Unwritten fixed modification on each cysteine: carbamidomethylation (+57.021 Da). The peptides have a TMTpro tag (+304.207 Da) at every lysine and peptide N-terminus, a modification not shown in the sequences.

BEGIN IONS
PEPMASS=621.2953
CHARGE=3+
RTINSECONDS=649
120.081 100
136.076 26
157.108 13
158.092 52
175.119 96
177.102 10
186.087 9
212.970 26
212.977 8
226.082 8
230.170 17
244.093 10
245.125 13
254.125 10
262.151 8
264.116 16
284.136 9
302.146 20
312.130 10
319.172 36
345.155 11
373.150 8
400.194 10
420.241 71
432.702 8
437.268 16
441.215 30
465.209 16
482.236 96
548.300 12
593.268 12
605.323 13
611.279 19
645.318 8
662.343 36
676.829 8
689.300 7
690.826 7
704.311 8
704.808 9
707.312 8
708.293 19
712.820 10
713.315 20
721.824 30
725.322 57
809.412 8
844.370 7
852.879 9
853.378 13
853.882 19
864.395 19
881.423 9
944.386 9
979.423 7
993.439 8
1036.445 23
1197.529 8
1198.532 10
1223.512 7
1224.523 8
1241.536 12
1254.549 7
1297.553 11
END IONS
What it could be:
  DQGGFGDRNEYGSR [99%]
PTMs: only the fixed ones
Chemical formula: C71[13C]7H117N23[15N]2O28
Calculated mass: 1860.8675 Da
Bonds covered: 12 of 13
From protein: Far upstream element-binding protein 2 (Khsrp, Q99PF5)
Location: 308-321
Species: Rattus norvegicus
Order not shown by the fragments: G6-D7
Peaks accounted for: 175.119 (y(1)); 262.151 (y(2)); 319.172 (y(3)); 482.236 (y(4)); 611.279 (y(5)); 725.322 (y(6)); 881.423 (y(7)); 441.215 (y(7)++); 721.824 (y(13)++); 420.241 (b(1)); 548.300 (b(2)); 605.323 (b(3)); 662.343 (b(4)); 809.412 (b(5)); 690.826 (b(10)++); 157.108 (y(1)-H2O); 158.092 (y(1)-NH3); 245.125 (y(2)-NH3); 302.146 (y(3)-NH3); 465.209 (y(4)-NH3); 593.268 (y(5)-H2O); 707.312 (y(6)-H2O); 708.293 (y(6)-NH3); 864.395 (y(7)-NH3); 432.702 (y(7)-NH3++); 979.423 (y(8)-NH3); 1036.445 (y(9)-NH3); 1297.553 (y(12)-NH3); 712.820 (y(13)-H2O++); 713.315 (y(13)-NH3++); 645.318 (b(4)-NH3); 186.087 (int. QG); 226.082 (int. NE-H2O); 244.093 (int. NE); 400.194 (int. RNE); 120.081 (imm F); 136.076 (imm Y)

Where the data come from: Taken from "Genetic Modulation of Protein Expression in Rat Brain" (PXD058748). The specimen is from Rattus norvegicus. Sample conditions: material: whole brain. Cleavage enzyme: trypsin. Which instrument and fragmentation? Orbitrap Fusion and HCD.